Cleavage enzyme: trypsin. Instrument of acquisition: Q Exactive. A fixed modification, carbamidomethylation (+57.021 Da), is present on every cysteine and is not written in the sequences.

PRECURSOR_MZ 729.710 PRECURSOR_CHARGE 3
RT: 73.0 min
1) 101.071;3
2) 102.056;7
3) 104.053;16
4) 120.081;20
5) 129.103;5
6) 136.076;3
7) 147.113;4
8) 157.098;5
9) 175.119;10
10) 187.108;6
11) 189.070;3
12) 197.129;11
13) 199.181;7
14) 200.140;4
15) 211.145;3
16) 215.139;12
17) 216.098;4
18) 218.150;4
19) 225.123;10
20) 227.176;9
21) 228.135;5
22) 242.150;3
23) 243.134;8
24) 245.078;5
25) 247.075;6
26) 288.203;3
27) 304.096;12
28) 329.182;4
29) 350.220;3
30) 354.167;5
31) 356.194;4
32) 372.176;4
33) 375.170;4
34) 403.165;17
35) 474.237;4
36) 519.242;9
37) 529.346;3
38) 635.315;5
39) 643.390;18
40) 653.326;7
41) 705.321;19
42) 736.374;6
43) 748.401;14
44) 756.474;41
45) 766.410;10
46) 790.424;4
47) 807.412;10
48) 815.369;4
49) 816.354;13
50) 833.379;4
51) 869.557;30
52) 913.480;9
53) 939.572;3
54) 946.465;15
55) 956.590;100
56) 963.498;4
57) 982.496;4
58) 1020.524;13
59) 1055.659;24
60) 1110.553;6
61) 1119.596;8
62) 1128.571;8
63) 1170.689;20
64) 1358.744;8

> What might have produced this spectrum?
LVHTDSIFSQIIQWGDEAK
P(correct): 0.99

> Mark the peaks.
{"Imm-Q": 101.071, "Imm-E": 102.056, "Imm-F": 120.081, "y1-H2O": 129.103, "y1": 147.113, "y2-H2O": 200.140, "y2": 218.150, "y3-H2O": 329.182, "b3": 350.220, "y5": 519.242, "b6-H2O": 635.315, "b6": 653.326, "y6": 705.321, "b7-H2O": 748.401, "b7": 766.410, "y7-H2O": 815.369, "y7-NH3": 816.354, "y7": 833.379, "b8": 913.480, "y8": 946.465, "b9-H2O": 982.496, "b10-H2O": 1110.553, "b10": 1128.571}
Likely co-fragmented peptide: VGMDVSIINQLIR, 2+, precursor 729.41. Ions: b2 157.098, y1 175.119, y2 288.203, b4 403.165, y4 529.346, y5 643.390, y6 756.474, y7 869.557, y8 956.590, y9 1055.659, y10 1170.689, y12 1358.744